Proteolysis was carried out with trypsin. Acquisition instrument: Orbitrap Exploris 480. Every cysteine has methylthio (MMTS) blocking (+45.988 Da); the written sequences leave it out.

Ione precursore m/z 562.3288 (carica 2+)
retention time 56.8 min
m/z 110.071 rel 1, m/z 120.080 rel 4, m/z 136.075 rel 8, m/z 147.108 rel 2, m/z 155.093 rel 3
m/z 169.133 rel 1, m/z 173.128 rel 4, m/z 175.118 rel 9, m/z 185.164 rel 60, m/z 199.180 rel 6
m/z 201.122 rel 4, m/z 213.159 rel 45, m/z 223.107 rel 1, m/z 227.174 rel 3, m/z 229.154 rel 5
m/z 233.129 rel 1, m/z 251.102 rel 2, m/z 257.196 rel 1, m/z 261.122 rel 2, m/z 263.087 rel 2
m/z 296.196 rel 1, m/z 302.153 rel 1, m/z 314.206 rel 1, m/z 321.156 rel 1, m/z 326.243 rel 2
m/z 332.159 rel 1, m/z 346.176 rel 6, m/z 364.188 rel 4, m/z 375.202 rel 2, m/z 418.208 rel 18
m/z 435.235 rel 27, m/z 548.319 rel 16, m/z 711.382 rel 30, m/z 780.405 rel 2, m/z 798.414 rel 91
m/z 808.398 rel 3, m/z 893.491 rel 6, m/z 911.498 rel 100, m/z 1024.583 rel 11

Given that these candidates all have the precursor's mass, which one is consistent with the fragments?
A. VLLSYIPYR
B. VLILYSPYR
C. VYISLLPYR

A; VLLSYIPYR. Ion matches (b and y): 9 for A, 7 for B and 4 for C.

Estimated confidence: 0.99
Peak annotations:
136.075	Imm-Y
173.128	int LS-28
175.118	y1
185.164	a2
199.180	int LL-28
201.122	int LS
213.159	b2
223.107	int SY-28
227.174	int LL
233.129	int PY-28
251.102	int SY
261.122	int PY
296.196	int LLS-18
314.206	int LLS
321.156	y2-17
326.243	b3
346.176	int LSY-18
364.188	int LSY
418.208	y3-17
435.235	y3
548.319	y4
711.382	y5
780.405	y6-18
798.414	y6
893.491	y7-18
911.498	y7
1024.583	y8